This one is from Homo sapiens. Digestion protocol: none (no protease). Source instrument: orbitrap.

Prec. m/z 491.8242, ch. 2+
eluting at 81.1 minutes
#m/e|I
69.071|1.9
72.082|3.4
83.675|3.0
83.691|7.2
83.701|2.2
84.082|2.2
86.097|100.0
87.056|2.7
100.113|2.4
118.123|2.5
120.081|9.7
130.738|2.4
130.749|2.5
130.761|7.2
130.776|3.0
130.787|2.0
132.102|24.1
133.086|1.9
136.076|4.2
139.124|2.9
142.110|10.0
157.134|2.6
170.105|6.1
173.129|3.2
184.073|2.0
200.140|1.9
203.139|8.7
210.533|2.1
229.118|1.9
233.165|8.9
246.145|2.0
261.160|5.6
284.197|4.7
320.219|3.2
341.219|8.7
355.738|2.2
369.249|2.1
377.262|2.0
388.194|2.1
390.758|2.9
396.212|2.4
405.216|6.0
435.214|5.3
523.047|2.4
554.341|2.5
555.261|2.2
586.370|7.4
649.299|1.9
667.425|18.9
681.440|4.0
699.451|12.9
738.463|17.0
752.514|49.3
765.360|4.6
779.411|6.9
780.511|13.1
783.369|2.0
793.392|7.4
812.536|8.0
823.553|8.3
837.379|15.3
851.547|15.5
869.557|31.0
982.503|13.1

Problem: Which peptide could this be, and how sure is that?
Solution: IGLIRNLAL, probability 0.99

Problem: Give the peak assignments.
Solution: 132.102 [y1 +L] | 203.139 [y2 +A] | 586.370 [y5 +RNL] | 699.451 [y6 +I] | 812.536 [y7 +L] | 869.557 [y8 +G] | 284.197 [b3 +IGL] | 667.425 [b6 +IRN] | 780.511 [b7 +L] | 390.758 [b7^2+] | 851.547 [b8 +A] | 752.514 [a7] | 823.553 [a8] | 86.097 [imm L/I] | 87.056 [imm N]

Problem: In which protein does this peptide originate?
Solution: Junction plakoglobin (JUP, P14923), residues 502 to 510.

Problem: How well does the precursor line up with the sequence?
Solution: Taking 491.8240 as the calculated m/z, the error equals +0.4 ppm.

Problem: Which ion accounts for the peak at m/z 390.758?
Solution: m/z 390.758 represents b7^2+, namely the first 7 residues (IGLIRNL), charge 2+.